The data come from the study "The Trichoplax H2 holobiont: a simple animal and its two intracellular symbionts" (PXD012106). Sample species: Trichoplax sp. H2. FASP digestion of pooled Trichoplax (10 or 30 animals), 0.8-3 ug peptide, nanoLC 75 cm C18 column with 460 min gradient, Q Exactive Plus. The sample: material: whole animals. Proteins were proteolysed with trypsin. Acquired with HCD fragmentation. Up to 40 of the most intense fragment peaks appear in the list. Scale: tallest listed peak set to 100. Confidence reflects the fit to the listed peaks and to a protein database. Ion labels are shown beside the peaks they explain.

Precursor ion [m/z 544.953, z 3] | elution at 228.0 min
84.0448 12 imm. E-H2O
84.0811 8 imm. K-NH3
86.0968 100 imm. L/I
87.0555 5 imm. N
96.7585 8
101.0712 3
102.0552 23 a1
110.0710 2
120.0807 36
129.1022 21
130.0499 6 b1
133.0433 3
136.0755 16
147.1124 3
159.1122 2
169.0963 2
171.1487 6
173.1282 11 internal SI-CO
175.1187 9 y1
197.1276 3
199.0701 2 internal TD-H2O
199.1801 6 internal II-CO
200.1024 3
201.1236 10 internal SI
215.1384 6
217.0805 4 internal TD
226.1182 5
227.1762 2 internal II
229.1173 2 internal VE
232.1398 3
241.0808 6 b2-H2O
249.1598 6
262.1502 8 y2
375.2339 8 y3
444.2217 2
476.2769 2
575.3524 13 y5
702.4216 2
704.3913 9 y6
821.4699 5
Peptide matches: {"(+42.01)-SETDKLNVESIISR": "probable, 90%"}
Mods: acetylation on the N-terminus; Molecular formula: C68H117N19O27; Calculated monoisotopic mass: 1631.8366 Da; Matched intensity: 64%; Bond coverage: 6 of 13; Precursor neutral mass: 1631.837 Da